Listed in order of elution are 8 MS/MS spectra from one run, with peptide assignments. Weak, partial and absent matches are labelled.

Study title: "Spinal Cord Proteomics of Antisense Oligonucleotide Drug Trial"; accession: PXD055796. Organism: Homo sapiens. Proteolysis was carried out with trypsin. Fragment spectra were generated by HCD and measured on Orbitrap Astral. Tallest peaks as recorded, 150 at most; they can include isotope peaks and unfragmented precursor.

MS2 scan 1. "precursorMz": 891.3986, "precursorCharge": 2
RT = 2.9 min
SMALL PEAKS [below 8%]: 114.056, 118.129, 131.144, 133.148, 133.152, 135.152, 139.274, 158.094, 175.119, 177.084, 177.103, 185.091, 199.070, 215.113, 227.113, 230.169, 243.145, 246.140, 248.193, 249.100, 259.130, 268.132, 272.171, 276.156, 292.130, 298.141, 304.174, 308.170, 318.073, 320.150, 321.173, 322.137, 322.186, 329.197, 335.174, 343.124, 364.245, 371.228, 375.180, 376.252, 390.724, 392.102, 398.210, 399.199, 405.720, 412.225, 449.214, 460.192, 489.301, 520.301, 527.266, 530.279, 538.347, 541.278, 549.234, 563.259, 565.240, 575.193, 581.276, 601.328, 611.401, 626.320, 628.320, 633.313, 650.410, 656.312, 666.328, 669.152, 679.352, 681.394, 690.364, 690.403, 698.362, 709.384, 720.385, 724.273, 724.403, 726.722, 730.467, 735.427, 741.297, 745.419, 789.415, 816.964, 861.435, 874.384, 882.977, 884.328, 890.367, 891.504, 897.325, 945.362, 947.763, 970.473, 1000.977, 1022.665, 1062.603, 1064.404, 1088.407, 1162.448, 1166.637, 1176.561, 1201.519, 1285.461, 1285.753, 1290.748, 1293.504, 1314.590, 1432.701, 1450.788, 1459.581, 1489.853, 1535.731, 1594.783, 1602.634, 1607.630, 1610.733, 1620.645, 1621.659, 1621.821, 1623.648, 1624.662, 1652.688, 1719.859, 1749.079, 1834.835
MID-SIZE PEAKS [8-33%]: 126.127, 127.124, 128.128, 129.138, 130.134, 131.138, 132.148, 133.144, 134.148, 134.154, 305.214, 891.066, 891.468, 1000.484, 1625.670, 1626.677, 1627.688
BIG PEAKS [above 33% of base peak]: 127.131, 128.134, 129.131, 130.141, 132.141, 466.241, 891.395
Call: [TMTpro]-PSGYTC[Carbamidomethyl]AC[Carbamidomethyl]DSGFR, probability 99%
Calculated monoisotopic mass: 1780.7833 Da
Cleavages seen: 8 of 12
Protein's organism: Homo sapiens
Neutral mass: 1780.783 Da
Identified fragments:
126.127 reporter
127.124 reporter
127.131 reporter
128.128 reporter
128.134 reporter
129.131 reporter
129.138 reporter
130.134 reporter
130.141 reporter
131.138 reporter
131.144 reporter
132.141 reporter
132.148 reporter
133.144 reporter
133.148 reporter
133.152 reporter
134.148 reporter
134.154 reporter
135.152 reporter
158.094 y(1)-NH3
175.119 y(1)
305.214 cleaved tag
322.186 y(2)
449.214 y(4)-NH3
466.241 y(4)
489.301 b(2)
563.259 y(5)-H2O
581.276 y(5)
681.394 a(4)
709.384 b(4)
724.273 y(6)-NH3
741.297 y(6)
891.395 precursor^2
970.473 b(6)
1201.519 b(8)
1293.504 y(11)

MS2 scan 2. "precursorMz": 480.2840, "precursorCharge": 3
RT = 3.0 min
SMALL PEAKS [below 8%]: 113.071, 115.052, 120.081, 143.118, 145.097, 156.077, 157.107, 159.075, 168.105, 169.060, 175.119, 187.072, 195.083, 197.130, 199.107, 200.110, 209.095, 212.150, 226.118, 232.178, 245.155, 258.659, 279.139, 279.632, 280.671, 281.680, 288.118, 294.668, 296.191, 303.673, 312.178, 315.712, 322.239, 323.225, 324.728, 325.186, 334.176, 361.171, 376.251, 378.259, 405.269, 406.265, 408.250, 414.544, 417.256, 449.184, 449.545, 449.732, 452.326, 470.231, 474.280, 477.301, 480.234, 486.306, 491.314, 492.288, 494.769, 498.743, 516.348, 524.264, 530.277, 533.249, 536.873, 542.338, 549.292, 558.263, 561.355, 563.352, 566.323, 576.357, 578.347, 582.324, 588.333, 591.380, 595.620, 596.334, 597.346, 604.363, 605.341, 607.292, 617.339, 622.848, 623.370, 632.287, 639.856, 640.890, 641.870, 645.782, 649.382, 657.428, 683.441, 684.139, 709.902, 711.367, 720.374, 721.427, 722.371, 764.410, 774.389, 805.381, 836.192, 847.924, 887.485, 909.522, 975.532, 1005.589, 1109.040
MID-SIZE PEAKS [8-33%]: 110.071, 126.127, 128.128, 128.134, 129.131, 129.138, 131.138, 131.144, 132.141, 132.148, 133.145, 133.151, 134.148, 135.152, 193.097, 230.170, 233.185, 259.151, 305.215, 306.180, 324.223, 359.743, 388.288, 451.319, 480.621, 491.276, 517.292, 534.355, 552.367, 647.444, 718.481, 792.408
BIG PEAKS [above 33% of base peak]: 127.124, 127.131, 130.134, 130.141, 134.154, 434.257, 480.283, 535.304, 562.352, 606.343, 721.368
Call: [TMTpro]-ETADAIT[Dehydrated]K[TMTpro], probability 85%
Calculated monoisotopic mass: 1437.8324 Da
Cleavages seen: 7 of 7
Protein's organism: Homo sapiens
Neutral mass: 1437.830 Da
Identified fragments:
126.127 reporter
127.124 reporter
127.131 reporter
128.128 reporter
128.134 reporter
129.131 reporter
129.138 reporter
130.134 reporter
130.141 reporter
131.138 reporter
131.144 reporter
132.141 reporter
132.148 reporter
133.145 reporter
133.151 reporter
134.148 reporter
134.154 reporter
135.152 reporter
159.075 int. AD-CO
187.072 int. AD
197.130 int. IT[Dehydrated]
288.118 int. TAD
305.215 cleaved tag
315.712 y(3)-NH3^2
324.223 y(3)^2
359.743 y(4)^2
406.265 a(1)
408.250 y(5)-H2O^2
417.256 y(5)^2
434.257 b(1)
451.319 y(1)
452.326 y(1)+i
474.280 precursor-H2O^3
480.283 precursor^3
480.621 precursor^3+i
516.348 y(2)-H2O
517.292 b(2)-H2O
534.355 y(2)
535.304 b(2)
578.347 a(3)
588.333 b(3)-H2O
606.343 b(3)
647.444 y(3)
718.481 y(4)
721.368 b(4)
722.371 b(4)+i
764.410 a(5)
774.389 b(5)-H2O
792.408 b(5)
887.485 b(6)-H2O
1005.589 y(7)

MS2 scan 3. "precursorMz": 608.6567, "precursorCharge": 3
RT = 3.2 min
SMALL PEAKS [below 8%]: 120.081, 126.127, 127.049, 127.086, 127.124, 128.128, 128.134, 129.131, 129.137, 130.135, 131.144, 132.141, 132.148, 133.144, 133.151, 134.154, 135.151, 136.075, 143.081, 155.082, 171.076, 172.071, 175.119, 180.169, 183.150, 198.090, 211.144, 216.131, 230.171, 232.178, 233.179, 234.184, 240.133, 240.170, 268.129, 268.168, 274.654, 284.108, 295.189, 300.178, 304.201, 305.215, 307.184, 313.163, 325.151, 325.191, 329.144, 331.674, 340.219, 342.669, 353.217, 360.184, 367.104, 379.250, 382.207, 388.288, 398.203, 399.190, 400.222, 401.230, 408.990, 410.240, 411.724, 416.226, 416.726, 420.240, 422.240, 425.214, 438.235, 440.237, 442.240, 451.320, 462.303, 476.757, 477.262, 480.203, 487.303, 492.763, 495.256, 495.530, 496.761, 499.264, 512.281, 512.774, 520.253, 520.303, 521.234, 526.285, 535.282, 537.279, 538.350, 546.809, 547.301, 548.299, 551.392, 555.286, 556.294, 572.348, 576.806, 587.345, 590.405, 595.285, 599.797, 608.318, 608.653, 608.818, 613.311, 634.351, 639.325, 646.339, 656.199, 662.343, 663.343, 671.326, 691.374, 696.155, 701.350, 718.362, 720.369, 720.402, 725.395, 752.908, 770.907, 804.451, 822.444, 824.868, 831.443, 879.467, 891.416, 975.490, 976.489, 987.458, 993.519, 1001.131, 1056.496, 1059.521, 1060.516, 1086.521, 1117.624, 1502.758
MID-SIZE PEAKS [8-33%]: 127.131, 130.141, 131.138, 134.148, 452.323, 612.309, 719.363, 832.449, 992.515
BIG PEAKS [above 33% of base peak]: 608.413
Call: [TMTpro]-DGANGIP[Oxidation]GPIGP[Oxidation]P[Oxidation]GPR, probability 70%
Neutral mass: 1822.948 Da
Identified fragments:
126.127 reporter
127.086 int. GP-CO
127.124 reporter
127.131 reporter
128.128 reporter
128.134 reporter
129.131 reporter
129.137 reporter
130.135 reporter
130.141 reporter
131.138 reporter
131.144 reporter
132.141 reporter
132.148 reporter
133.144 reporter
133.151 reporter
134.148 reporter
134.154 reporter
135.151 reporter
143.081 int. P[Oxidation]G-CO
155.082 int. GP
171.076 int. P[Oxidation]G
172.071 int. NG
175.119 y(1)
183.150 int. PI-CO
211.144 int. PI
268.129 int. P[Oxidation]GP
305.215 cleaved tag
398.203 int. NGIP[Oxidation]
411.724 y(8)^2
420.240 b(1)
425.214 y(4)-NH3
438.235 int. P[Oxidation]GPIG
440.237 y(9)^2
442.240 y(4)
477.262 b(2)
496.761 y(10)^2
520.303 a(3)
548.299 b(3)
555.286 y(5)
556.294 y(5)+i
595.285 y(6)-NH3
608.653 precursor^3
612.309 y(6)
613.311 y(6)+i
634.351 a(4)
662.343 b(4)
663.343 b(4)+i
701.350 b(5)-H2O
719.363 b(5)
720.369 b(5)+i
725.395 y(7)
804.451 a(6)
822.444 y(8)
832.449 b(6)
879.467 y(9)
975.490 y(10)-NH3
976.489 y(10)-NH3+i
992.515 y(10)
993.519 y(10)+i

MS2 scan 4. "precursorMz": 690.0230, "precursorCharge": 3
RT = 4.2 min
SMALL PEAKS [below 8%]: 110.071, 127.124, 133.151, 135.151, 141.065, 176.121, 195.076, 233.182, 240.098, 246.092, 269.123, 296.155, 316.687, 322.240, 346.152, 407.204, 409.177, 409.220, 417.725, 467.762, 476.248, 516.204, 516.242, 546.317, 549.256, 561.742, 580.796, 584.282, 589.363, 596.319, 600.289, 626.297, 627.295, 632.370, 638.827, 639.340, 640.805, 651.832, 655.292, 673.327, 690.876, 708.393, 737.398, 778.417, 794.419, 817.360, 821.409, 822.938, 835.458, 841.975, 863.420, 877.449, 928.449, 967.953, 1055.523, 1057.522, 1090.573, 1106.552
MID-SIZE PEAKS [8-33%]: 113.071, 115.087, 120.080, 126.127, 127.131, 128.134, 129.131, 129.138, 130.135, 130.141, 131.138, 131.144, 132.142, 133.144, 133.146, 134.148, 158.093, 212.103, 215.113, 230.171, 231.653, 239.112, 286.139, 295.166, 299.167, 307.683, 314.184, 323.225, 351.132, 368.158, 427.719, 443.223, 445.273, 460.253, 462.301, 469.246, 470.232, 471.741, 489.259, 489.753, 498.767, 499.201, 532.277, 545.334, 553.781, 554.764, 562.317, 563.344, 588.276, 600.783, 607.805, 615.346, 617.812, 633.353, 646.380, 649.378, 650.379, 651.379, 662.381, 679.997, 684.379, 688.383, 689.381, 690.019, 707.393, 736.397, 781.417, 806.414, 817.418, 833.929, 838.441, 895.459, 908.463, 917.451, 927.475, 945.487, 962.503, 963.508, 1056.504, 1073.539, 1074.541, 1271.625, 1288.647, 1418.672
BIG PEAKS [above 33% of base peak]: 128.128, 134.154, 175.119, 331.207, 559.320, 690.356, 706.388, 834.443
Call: unassigned
Neutral mass: 2067.047 Da

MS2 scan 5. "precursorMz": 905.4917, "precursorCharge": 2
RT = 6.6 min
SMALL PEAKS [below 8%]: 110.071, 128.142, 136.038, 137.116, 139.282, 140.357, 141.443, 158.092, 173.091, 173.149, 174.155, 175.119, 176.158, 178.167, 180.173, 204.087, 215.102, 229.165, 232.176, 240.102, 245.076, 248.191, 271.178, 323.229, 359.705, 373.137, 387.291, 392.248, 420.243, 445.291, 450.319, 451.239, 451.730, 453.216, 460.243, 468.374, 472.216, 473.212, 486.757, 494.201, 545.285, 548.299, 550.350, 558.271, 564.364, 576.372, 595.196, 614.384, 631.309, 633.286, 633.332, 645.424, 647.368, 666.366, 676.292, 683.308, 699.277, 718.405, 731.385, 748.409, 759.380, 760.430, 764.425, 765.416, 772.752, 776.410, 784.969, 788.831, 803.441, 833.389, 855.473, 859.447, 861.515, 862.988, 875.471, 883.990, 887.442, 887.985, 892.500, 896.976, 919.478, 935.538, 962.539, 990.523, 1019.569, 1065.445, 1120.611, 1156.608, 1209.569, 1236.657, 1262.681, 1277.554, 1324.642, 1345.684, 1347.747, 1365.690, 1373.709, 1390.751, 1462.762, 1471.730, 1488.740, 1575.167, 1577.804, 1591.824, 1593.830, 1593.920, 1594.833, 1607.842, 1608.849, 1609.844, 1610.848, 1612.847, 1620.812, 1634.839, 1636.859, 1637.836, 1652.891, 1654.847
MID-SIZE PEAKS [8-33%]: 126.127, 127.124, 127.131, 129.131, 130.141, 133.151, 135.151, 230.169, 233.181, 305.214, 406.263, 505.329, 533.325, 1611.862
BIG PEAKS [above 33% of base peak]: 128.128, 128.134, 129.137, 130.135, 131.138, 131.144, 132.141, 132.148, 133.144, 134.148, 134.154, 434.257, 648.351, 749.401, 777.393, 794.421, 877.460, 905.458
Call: no peptide assigned
Neutral mass: 1808.969 Da

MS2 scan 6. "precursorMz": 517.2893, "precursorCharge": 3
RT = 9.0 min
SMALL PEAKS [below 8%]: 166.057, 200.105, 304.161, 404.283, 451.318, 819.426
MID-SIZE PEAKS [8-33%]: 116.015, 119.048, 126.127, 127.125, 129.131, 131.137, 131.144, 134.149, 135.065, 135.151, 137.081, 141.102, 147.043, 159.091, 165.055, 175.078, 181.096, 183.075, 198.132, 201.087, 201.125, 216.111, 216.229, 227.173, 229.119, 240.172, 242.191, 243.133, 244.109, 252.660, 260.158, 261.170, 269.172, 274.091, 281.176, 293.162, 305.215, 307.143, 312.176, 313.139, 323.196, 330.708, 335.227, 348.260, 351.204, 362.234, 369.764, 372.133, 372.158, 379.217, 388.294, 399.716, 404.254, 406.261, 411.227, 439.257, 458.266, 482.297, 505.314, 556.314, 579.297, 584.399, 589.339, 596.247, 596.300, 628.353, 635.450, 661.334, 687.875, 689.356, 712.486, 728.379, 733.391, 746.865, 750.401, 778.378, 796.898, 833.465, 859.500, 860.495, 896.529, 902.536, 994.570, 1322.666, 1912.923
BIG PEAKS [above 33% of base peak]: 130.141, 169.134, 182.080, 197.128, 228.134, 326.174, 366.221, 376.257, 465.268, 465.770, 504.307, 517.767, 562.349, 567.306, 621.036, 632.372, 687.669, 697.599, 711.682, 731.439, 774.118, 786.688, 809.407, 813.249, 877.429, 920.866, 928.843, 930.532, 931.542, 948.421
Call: [TMTpro]-AQQVQAPVELY, probability 90%
Calculated monoisotopic mass: 1548.8472 Da
Cleavages seen: 7 of 10
Neutral mass: 1548.846 Da
Cleavage: one end was not made by the enzyme
Identified fragments:
126.127 reporter
127.125 reporter
129.131 reporter
130.141 reporter
131.137 reporter
131.144 reporter
134.149 reporter
135.151 reporter
182.080 y(1)
305.215 cleaved tag
348.260 a(1)
376.257 b(1)
504.307 b(2)
505.314 b(2)+i
632.372 b(3)
731.439 b(4)
819.426 y(7)
859.500 b(5)
902.536 a(6)
930.532 b(6)
931.542 b(6)+i

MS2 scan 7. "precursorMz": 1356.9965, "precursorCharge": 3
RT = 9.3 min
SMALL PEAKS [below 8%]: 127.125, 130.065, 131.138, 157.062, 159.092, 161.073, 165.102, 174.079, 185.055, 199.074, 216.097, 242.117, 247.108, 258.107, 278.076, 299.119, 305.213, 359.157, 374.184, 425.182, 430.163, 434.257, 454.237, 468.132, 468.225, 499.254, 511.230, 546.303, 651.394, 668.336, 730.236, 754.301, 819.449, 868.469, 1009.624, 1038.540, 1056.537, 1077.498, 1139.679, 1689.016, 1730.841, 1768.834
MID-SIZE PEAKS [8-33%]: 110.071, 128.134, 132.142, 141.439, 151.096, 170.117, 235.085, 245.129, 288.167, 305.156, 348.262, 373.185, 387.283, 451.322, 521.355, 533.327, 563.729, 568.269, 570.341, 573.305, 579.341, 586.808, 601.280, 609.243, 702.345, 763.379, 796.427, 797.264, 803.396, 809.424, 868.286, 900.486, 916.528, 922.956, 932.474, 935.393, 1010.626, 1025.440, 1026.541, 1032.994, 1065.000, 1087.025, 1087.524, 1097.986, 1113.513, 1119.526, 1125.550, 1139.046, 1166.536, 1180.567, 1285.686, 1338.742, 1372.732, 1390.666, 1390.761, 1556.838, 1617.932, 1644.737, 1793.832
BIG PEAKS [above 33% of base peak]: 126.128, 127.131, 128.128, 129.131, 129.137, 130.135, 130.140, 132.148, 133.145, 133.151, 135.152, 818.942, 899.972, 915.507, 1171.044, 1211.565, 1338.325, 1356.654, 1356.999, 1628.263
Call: [TMTpro]-C[Carbamidomethyl]K[TMTpro]LEEM[Oxidation]GFQDSDGDSQPFSLQETYEAK[TMTpro] via the M+1 peak, probability 80%
Neutral mass: 4067.968 Da (M+1 peak)
Identified fragments:
126.128 reporter
127.125 reporter
127.131 reporter
128.128 reporter
128.134 reporter
129.131 reporter
129.137 reporter
130.135 reporter
130.140 reporter
131.138 reporter
132.142 reporter
132.148 reporter
133.145 reporter
133.151 reporter
135.152 reporter
305.213 cleaved tag
451.322 y(1)
570.341 b(4)^2
586.808 y(7)^2
651.394 y(3)
915.507 y(5)
922.956 b(10)-H2O^2
1010.626 b(3)
1026.541 y(6)-H2O
1032.994 b(12)^2
1139.679 b(4)
1285.686 y(8)
1356.654 precursor^3
1356.999 precursor^3+i
1372.732 y(9)
1730.841 b(9)-NH3
1793.832 y(26)-NH3^2

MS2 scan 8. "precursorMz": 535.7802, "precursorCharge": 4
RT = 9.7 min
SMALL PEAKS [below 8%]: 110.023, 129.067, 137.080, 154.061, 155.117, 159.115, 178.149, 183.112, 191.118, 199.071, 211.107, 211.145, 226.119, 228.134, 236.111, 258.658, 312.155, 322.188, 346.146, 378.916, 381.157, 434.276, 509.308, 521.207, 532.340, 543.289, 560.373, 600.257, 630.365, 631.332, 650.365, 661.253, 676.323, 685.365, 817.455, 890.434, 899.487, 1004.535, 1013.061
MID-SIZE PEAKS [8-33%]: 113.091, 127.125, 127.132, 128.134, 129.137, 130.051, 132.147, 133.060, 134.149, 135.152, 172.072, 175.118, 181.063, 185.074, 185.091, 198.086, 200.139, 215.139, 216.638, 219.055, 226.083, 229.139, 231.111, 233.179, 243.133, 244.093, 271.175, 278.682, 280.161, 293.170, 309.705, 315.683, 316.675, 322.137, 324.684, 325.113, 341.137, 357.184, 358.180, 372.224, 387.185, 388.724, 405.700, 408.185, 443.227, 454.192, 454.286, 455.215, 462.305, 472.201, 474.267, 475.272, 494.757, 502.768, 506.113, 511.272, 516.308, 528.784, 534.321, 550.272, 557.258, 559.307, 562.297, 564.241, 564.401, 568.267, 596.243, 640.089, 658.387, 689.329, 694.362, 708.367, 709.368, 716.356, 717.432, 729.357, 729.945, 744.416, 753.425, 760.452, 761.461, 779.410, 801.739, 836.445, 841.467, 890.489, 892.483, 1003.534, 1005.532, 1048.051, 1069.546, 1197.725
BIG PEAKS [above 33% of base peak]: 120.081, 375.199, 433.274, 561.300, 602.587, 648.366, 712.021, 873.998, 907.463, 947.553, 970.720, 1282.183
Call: [TMTpro]-QTNLENLDQAFSVAER via the M+1 peak, probability 99%
Calculated monoisotopic mass: 2138.0929 Da
Cleavages seen: 10 of 15
Protein's organism: Homo sapiens
Neutral mass: 2139.092 Da (M+1 peak)
Identified fragments:
120.081 immonium F
127.125 reporter
127.132 reporter
128.134 reporter
129.137 reporter
132.147 reporter
134.149 reporter
135.152 reporter
175.118 y(1)
357.184 y(3)-H2O
375.199 y(3)
387.185 int. SVAE
433.274 b(1)
434.276 b(1)+i
472.201 int. ENLD
474.267 y(4)
516.308 b(2)-H2O
543.289 y(5)-H2O
561.300 y(5)
631.332 b(3)-NH3
648.366 b(3)
708.367 y(6)
709.368 y(6)+i
744.416 b(4)-NH3
779.410 y(7)
890.434 y(8)-NH3
890.489 b(5)
907.463 y(8)